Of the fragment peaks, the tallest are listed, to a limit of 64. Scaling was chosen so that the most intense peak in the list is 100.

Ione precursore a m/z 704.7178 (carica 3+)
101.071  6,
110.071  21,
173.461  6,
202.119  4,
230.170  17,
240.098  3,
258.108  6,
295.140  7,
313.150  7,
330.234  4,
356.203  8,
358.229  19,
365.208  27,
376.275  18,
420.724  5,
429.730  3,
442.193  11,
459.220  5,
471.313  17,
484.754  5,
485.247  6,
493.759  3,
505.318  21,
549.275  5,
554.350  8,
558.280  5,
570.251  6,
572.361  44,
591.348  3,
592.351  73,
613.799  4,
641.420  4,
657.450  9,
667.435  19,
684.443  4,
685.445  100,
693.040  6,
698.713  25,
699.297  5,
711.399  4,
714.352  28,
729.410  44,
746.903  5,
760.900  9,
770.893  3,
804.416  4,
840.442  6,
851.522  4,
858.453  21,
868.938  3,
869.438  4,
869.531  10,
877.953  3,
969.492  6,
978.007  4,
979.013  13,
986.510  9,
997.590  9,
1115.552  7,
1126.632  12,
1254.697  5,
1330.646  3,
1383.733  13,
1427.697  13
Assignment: [+229.1629]-QITIPSQEQEHSQ[+0.9840]K[+229.1629]
Estimated confidence: 0.99
Modifications: a TMT 6/10/11-plex tag on the N-terminus, deamidation on Q13 and a TMT 6/10/11-plex tag on K14 | Chemical formula: C85[13C]8H152N22[15N]2O31 | Error: +2.4 ppm | Matched intensity: 93% | Bond coverage: 13 of 13 | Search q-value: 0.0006 | Protein match: Semenogelin-1 (SEMG1, P04279) | Position in protein: 329-342 | Taxon: Homo sapiens | Precursor neutral mass: 2111.132 Da
Labelled peaks:
376.275,y1 +K[+229.1629]
505.318,y2 +Q[+0.9840]
592.351,y3 +S
729.410,y4 +H
365.208,y4^2
858.453,y5 +E
429.730,y5^2
986.510,y6 +Q
493.759,y6^2
1115.552,y7 +E
558.280,y7^2
1330.646,y9 +SQ
1427.697,y10 +P
714.352,y10^2
770.893,y11^2 +I
877.953,y13^2 +IT
358.229,b1 +[+229.1629]-Q
471.313,b2 +I
572.361,b3 +T
685.445,b4 +I
869.531,b6 +PS
997.590,b7 +Q
1126.632,b8 +E
1254.697,b9 +Q
1383.733,b10 +E
760.900,b11^2 +H
804.416,b12^2 +S
868.938,b13^2 +Q[+0.9840]
711.399,y4-18
356.203,y4-18^2
840.442,y5-18
420.724,y5-18^2
969.492,y6-17
484.754,y6-18^2
485.247,y6-17^2
549.275,y7-18^2
613.799,y8-17^2
554.350,b3-18
667.435,b4-18
851.522,b6-18
330.234,a1
657.450,a4
698.713,precursor-18^3
240.098,internal QE-18
258.108,internal QE
295.140,internal PSQ-18
313.150,internal PSQ
442.193,internal PSQE
570.251,internal PSQEQ
699.297,internal PSQEQE
101.071,imm Q
110.071,imm H
230.170,whole tag
869.438,b13^2 M+1

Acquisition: Sample source (organism): Homo sapiens. Sperm proteins digested with trypsin; label-free LC-MS/MS proteomics and analysis of lysine modifications (trimethyl, butyryl, propionyl, malonyl). Recorded for this sample: material: sperm from semen; clinical group: normal. Digestion: trypsin. Mass spectrometer Orbitrap Fusion, fragmentation HCD.